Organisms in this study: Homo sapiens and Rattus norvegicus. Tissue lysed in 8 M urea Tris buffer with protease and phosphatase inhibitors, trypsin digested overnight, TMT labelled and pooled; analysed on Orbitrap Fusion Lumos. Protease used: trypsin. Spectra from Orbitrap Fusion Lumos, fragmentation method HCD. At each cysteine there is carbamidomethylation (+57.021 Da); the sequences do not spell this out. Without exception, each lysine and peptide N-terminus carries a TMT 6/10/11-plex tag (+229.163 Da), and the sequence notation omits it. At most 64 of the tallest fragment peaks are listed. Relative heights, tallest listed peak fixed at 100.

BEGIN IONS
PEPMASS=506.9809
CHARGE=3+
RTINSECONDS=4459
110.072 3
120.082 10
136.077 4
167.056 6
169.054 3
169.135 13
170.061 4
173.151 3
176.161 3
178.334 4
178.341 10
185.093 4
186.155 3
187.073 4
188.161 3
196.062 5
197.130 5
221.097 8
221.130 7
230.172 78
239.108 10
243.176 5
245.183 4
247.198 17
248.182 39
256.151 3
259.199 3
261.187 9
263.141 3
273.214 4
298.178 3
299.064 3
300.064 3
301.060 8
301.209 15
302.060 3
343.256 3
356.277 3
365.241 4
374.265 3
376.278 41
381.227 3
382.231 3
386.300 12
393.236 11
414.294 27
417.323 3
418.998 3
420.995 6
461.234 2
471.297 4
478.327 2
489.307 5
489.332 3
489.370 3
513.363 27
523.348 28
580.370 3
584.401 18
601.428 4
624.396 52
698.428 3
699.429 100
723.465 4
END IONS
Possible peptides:
1. AIVADPVTFK [very high, 99%]
PTMs: only the fixed ones; Chemical formula: C66[13C]8H121N13[15N]2O18; Share of listed intensity explained: 64%; Backbone bonds with an ion: 9 of 9; Precursor neutral mass: 1517.921 Da; Order not fixed by the main ion series: none
Annotation: 376.278 [y1]; 523.348 [y2]; 624.396 [y3]; 723.465 [y4]; 301.209 [b1]; 414.294 [b2]; 513.363 [b3]; 584.401 [b4]; 699.429 [b5]; 273.214 [a1]; 386.300 [a2]; 169.135 [internal PV-CO]; 187.073 [internal AD]; 197.130 [internal PV]; 298.178 [internal PVT]; 120.082 [imm F]; 230.172 [intact tag]